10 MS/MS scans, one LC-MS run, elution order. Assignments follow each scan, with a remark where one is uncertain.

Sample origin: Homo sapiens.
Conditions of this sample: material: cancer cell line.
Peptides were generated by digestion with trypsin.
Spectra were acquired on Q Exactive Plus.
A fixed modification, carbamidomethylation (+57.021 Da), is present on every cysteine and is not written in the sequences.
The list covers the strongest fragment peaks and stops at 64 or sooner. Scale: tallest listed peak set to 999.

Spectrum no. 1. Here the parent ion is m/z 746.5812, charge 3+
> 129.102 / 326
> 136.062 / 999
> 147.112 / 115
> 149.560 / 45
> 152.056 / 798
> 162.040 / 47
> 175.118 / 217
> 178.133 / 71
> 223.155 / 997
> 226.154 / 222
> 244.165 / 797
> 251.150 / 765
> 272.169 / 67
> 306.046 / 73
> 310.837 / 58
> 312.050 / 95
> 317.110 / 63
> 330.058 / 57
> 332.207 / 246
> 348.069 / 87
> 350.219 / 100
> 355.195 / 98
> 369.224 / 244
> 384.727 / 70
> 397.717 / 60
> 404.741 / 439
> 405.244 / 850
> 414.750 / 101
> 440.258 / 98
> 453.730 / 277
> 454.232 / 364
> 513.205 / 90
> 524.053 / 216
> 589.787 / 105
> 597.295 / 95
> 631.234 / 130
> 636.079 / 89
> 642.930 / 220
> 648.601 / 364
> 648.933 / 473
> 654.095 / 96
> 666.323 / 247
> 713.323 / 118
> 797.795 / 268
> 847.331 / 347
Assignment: HIVSNDS(+79.97)S(+79.97)DS(+79.97)DDESHEPK - 50%; else HIVSNDS(+79.97)S(+79.97)DSDDES(+79.97)HEPK - 10%; else HIVSNDSS(+79.97)DS(+79.97)DDES(+79.97)HEPK - 10%; else HIVSNDS(+79.97)SDS(+79.97)DDES(+79.97)HEPK - 10%
Too few site-determining ions to place the modification firmly.
Neutral mass: 2236.722 Da
Fragment assignments, taking the likeliest candidate:
ion	m/z
y_1-H2O+	129.102
y_1+	147.112
a_2+	223.155
y_2-H2O+	226.154
y_2+	244.165
b_2+	251.150
int. SND	317.110
b_3-H2O+	332.207
b_3+	350.219
y_3-H2O+	355.195
y_9-H3PO4++	513.205
y_5+	597.295
b_6+	666.323

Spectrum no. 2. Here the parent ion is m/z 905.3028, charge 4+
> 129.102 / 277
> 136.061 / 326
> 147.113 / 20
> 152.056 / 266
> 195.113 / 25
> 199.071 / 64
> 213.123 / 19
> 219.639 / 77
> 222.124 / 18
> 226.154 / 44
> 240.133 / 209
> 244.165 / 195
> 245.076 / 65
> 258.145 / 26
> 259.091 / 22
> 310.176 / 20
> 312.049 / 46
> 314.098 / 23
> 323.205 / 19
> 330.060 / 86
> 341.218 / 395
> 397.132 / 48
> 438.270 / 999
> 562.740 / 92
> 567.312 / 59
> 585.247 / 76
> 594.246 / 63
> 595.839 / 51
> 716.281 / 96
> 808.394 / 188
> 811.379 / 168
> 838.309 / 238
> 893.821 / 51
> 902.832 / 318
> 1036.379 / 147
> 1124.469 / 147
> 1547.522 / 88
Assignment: KEPDDSRDEDEDEDES(+79.97)S(+79.97)EEDS(+79.97)EDEEPPPK - 85%
From protein: Heterochromatin protein 1-binding protein 3 (HP1BP3, Q5SSJ5)
Neutral mass: 3617.182 Da
Fragment assignments:
ion	m/z
y_1-H2O+	129.102
y_1+	147.113
int. PP	195.113
y_4++	219.639
y_2-H2O+	226.154
b_2-H2O+	240.133
y_2+	244.165
int. DE	245.076
b_2+	258.145
int. EE	259.091
y_3-H2O+	323.205
y_3+	341.218
y_4+	438.270
y_10-H3PO4++	562.740
y_5+	567.312
b_5+	585.247
b_10++	594.246
b_12++	716.281
y_7+	811.379
b_14++	838.309
b_15-H2O++	893.821
b_15++	902.832
y_10-H3PO4+	1124.469

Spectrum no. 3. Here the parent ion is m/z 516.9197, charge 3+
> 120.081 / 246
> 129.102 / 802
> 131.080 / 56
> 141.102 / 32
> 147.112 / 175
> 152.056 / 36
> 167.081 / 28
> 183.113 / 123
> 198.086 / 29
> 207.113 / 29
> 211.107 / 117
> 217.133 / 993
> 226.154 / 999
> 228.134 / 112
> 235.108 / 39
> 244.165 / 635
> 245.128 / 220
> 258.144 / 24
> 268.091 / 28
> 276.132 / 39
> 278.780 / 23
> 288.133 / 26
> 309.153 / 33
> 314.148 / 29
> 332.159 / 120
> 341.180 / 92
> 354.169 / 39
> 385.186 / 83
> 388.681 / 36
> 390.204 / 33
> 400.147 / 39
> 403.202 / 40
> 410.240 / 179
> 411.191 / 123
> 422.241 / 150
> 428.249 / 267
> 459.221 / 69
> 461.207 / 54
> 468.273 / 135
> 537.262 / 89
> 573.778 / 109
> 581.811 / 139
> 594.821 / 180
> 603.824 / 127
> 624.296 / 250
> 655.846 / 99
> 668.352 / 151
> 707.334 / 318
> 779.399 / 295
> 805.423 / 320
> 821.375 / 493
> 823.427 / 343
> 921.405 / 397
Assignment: PFSAPKPQTS(+79.97)PSPK - 60%; else PFSAPKPQT(+79.97)SPSPK - 30%
Too few site-determining ions to place the modification firmly.
From protein: Adenylyl cyclase-associated protein 1 (CAP1, Q01518)
Neutral mass: 1547.737 Da
Fragment assignments, taking the likeliest candidate:
ion	m/z
Imm-F	120.081
y_1-H2O+	129.102
y_1+	147.112
int. FS-CO	207.113
a_2+	217.133
y_2-H2O+	226.154
int. FS	235.108
y_2+	244.165
b_2+	245.128
b_3-H2O+	314.148
b_3+	332.159
b_4-H2O+	385.186
y_4-H2O+	410.240
y_4+	428.249
y_8++	461.207
y_10++	573.778
y_12-H3PO4++	603.824
y_8-H3PO4+	823.427
y_8+	921.405

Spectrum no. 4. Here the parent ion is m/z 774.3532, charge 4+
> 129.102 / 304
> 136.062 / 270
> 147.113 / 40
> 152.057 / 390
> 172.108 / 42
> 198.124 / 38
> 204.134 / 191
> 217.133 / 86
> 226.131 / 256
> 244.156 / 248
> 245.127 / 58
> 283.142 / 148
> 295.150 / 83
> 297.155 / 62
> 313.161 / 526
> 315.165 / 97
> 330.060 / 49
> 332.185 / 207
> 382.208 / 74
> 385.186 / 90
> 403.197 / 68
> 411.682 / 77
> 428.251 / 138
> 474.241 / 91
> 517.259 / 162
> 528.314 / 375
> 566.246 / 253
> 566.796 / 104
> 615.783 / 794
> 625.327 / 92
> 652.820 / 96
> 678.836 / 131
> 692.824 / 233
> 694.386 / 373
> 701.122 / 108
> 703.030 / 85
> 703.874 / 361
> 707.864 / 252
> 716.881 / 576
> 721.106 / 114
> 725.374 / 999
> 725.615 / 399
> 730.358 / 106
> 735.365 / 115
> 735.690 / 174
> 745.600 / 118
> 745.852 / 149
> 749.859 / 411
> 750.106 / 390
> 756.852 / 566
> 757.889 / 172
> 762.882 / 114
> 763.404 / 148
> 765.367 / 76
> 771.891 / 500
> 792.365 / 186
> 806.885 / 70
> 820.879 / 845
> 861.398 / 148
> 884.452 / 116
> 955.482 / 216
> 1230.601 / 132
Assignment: RSS(+79.97)PSARPPDVPGQQPQAAKS(+79.97)PS(+79.97)PVQGK - 55%; else RS(+79.97)SPSARPPDVPGQQPQAAKS(+79.97)PS(+79.97)PVQGK - 40%
Too few site-determining ions to place the modification firmly.
From protein: E3 ubiquitin-protein ligase ZFP91 (ZFP91, Q96JP5)
Neutral mass: 3093.384 Da
Fragment assignments, taking the likeliest candidate:
ion	m/z
y_1-H2O+	129.102
y_1+	147.113
y_2+	204.134
b_2-H2O+	226.131
int. PGQ	283.142
int. PQA	297.155
b_3-H3PO4+	313.161
y_3-NH3+	315.165
int. VPGQ	382.208
b_7++	411.682
b_10-H3PO4++	517.259
y_5+	528.314
b_10++	566.246
b_11-H3PO4++	566.796
b_11++	615.783
y_13-H3PO4++	678.836
b_13++	692.824
y_7-H3PO4+	694.386
b_14-H3PO4++	707.864
precursor-H3PO4++++	749.859
precursor-H3PO4++++ 13C	750.106
b_14++	756.852
b_15-H3PO4++	771.891
y_7+	792.365
y_15-H3PO4++	806.885
b_15++	820.879
b_17-H3PO4++	884.452
b_19-H3PO4++	955.482

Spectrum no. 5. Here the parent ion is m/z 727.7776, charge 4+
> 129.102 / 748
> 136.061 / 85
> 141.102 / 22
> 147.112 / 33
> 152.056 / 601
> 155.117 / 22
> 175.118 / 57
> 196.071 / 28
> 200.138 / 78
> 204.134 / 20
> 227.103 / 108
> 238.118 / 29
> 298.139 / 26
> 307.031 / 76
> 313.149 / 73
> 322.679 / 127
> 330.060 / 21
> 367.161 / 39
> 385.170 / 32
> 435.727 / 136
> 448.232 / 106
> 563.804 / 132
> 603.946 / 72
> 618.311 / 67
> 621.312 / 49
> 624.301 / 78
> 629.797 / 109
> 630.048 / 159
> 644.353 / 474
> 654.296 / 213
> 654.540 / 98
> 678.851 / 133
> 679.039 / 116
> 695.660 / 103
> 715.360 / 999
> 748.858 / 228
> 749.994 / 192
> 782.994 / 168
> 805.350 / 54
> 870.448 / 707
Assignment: KAPS(+79.97)ASDS(+79.97)DS(+79.97)KADS(+79.97)DGAKPEPVAMAR - 25%; else KAPS(+79.97)AS(+79.97)DS(+79.97)DSKADS(+79.97)DGAKPEPVAMAR - 25%; else KAPS(+79.97)AS(+79.97)DSDS(+79.97)KADS(+79.97)DGAKPEPVAMAR - 20%; else KAPSAS(+79.97)DS(+79.97)DS(+79.97)KADS(+79.97)DGAKPEPVAMAR - 15%
Too few site-determining ions to place the modification firmly.
From protein: Hepatoma-derived growth factor-related protein 2 (HDGFL2, Q7Z4V5)
Neutral mass: 2907.081 Da
Fragment assignments, taking the likeliest candidate:
ion	m/z
y_1+	175.118
b_2+	200.138
y_6++	322.679
y_8++	435.727
y_4+	448.232
y_11++	563.804
y_12++	621.312
y_6+	644.353
y_15-H3PO4++	748.858
y_8+	870.448

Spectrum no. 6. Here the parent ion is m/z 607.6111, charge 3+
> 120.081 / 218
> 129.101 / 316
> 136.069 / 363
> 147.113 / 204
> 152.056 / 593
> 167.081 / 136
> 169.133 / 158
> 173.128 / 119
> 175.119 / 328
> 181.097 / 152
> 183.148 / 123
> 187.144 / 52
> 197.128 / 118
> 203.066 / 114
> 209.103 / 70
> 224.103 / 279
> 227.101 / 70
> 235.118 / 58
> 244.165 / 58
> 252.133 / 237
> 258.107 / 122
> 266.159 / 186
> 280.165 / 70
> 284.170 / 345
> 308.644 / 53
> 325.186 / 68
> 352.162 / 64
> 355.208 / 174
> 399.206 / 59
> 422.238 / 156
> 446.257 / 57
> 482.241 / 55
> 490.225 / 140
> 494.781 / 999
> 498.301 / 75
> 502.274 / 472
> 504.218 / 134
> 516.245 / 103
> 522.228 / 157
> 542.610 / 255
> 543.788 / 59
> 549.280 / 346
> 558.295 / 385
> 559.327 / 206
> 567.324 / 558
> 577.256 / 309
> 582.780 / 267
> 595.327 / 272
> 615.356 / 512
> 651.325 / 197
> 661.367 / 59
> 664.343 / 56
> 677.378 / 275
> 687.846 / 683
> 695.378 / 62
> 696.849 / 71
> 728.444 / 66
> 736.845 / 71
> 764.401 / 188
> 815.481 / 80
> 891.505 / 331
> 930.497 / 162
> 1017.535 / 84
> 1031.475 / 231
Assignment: VDHTS(+79.97)PSSDSLLFAHK - 60%; else VDHTSPS(+79.97)SDSLLFAHK - 20%; else VDHT(+79.97)SPSSDSLLFAHK - 10%
Too few site-determining ions to place the modification firmly.
From protein: DNA-dependent protein kinase catalytic subunit (PRKDC, P78527)
Neutral mass: 1819.811 Da
Fragment assignments, taking the likeliest candidate:
ion	m/z
Imm-F	120.081
y_1-H2O+	129.101
y_1+	147.113
y_2-H2O+	266.159
y_2+	284.170
b_3+	352.162
y_3+	355.208
y_4+	502.274
b_5-H3PO4+	522.228
y_10-H2O++	543.788
y_5+	615.356
y_6+	728.444
y_7+	815.481
y_8+	930.497
y_9+	1017.535

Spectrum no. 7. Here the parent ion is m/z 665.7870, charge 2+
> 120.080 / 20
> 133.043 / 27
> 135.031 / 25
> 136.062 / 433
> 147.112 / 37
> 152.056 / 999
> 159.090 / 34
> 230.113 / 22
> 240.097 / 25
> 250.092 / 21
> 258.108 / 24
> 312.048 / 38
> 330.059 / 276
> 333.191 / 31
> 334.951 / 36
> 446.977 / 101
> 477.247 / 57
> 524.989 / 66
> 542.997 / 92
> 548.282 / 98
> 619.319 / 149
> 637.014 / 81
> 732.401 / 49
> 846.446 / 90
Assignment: SS(+79.97)TENLAAGSWK - 40%; else S(+79.97)STENLAAGSWK - 40%; else SST(+79.97)ENLAAGSWK - 15%
Too few site-determining ions to place the modification firmly.
From protein: Rab11 family-interacting protein 1 (RAB11FIP1, Q6WKZ4)
Neutral mass: 1329.559 Da
Fragment assignments, taking the likeliest candidate:
ion	m/z
y_1+	147.112
Imm-W	159.090
b_3-H3PO4+	258.108
y_2+	333.191
y_4+	477.247
y_5+	548.282
y_6+	619.319
y_7+	732.401
y_8+	846.446

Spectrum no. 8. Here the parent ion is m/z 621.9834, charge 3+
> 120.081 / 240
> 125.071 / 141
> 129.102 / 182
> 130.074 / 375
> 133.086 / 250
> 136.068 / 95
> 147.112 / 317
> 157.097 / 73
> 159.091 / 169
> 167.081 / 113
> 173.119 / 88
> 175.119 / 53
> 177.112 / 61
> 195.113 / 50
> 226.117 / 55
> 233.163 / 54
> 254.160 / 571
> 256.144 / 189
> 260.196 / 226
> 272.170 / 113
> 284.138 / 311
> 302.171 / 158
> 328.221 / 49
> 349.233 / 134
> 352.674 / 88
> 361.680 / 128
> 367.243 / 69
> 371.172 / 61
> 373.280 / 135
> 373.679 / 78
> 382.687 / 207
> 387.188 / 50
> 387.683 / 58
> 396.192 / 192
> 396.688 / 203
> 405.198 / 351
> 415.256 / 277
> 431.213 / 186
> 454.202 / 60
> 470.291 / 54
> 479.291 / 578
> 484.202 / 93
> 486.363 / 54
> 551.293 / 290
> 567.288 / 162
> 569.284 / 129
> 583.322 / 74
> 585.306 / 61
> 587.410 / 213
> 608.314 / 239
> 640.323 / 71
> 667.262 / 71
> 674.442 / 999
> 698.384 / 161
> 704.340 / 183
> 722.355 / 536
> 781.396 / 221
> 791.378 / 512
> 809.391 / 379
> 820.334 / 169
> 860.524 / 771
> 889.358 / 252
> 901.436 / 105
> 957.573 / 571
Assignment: RPLS(+79.97)DGNSPWSTILIK - 99%
From protein: Mitogen-activated protein kinase kinase kinase 21 (MAP3K21, Q5TCX8)
Neutral mass: 1862.928 Da
Fragment assignments:
ion	m/z
y_1-H2O+	129.102
y_1+	147.112
Imm-W	159.091
b_3-H2O++	175.119
b_2+	254.160
int. PW-CO	256.144
y_2+	260.196
int. PW	284.138
int. STI	302.171
int. TIL	328.221
b_3-H2O+	349.233
b_7-H3PO4++	361.680
b_3+	367.243
int. SPW	371.172
y_3+	373.280
b_8-H3PO4++	405.198
int. STIL	415.256
y_8++	479.291
y_4+	486.363
b_5-H3PO4+	551.293
y_5+	587.410
b_6-H3PO4+	608.314
y_6+	674.442
int. PWSTIL	698.384
b_7-H3PO4+	722.355
b_8-H3PO4+	809.391
b_7+	820.334
y_7+	860.524
b_8-H2O+	889.358
y_8+	957.573

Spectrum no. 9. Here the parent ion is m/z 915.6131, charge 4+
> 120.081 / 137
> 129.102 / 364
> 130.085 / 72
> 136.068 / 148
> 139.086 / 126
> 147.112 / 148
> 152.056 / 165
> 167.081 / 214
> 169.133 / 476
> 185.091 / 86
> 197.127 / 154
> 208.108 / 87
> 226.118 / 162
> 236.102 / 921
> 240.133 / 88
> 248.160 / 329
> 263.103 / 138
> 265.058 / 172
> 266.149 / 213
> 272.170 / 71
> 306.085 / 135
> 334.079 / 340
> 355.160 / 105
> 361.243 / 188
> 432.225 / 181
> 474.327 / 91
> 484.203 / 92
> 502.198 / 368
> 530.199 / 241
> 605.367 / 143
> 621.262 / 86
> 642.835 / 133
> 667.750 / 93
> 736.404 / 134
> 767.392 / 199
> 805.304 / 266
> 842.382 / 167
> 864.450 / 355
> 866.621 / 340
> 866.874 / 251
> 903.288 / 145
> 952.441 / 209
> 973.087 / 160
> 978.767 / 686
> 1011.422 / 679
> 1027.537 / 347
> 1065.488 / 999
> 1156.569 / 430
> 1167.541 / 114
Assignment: S(+79.97)PS(+79.97)PVPQEEHS(+79.97)DPEMTEEEKEYQMMLLTK - 95%
From protein: Arginine/serine-rich protein PNISR (PNISR, Q8TF01)
Neutral mass: 3658.423 Da
Fragment assignments:
ion	m/z
y_1-H2O+	129.102
y_1-NH3+	130.085
y_1+	147.112
b_2-H3PO4+	167.081
int. PV-CO	169.133
int. PV	197.127
int. PQ	226.118
y_2+	248.160
b_2+	265.058
b_3-H3PO4+	334.079
int. PQE	355.160
y_3+	361.243
y_4+	474.327
int. PQEE	484.203
b_5-H3PO4+	530.199
y_5+	605.367
int. PQEEH	621.262
y_10++	642.835
y_6+	736.404
y_15++	952.441
y_24+++	1011.422
y_8+	1027.537
y_17++	1065.488
y_9+	1156.569

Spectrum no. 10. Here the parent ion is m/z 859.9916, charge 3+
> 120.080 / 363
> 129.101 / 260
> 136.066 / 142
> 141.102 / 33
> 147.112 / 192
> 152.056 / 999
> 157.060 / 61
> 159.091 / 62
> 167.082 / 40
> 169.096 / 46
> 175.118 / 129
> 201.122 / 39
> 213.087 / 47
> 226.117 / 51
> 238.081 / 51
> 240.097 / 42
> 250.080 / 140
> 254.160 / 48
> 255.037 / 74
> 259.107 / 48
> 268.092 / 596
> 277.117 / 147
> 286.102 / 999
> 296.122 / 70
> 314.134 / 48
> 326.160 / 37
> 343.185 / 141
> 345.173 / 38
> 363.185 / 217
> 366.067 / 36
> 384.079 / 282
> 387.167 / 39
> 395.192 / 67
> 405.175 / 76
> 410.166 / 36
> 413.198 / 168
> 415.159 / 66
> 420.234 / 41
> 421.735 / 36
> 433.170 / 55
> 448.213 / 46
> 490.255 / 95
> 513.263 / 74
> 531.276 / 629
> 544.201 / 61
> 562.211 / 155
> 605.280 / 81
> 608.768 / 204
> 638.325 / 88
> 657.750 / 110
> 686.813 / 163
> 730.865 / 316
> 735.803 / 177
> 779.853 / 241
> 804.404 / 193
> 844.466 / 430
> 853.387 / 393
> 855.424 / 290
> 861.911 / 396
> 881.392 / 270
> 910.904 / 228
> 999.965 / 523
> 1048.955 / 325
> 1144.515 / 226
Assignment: S(+79.97)SEFEDFWRPPS(+79.97)PSAS(+79.97)PASEK - 50%; else SS(+79.97)EFEDFWRPPS(+79.97)PSAS(+79.97)PASEK - 40%; else S(+79.97)SEFEDFWRPPS(+79.97)PS(+79.97)ASPASEK - 5%
Too few site-determining ions to place the modification firmly.
From protein: Zinc finger protein Gfi-1 (GFI1, Q99684)
Neutral mass: 2576.953 Da
Fragment assignments, taking the likeliest candidate:
ion	m/z
Imm-F	120.080
y_1-H2O+	129.101
int. PA-CO	141.102
y_1+	147.112
b_2-H3PO4+	157.060
Imm-W	159.091
int. PA	169.096
int. RP	254.160
b_2+	255.037
int. EF-H2O	259.107
int. EF	277.117
b_3-H3PO4+	286.102
int. WR	343.185
y_3-H2O+	345.173
y_3+	363.185
b_3-H2O+	366.067
b_3+	384.079
b_4-H3PO4+	433.170
int. FWR	490.255
y_5-H2O+	513.263
y_5+	531.276
b_5-H3PO4+	562.211
int. DFWR	605.280
y_12-H3PO4++	608.768
y_12++	657.750
y_13-H3PO4++	686.813
y_13++	735.803
y_14-H3PO4++	779.853
y_15-H3PO4++	853.387
y_9-H3PO4+	855.424
y_16-H3PO4++	910.904
y_18-H3PO4++	1048.955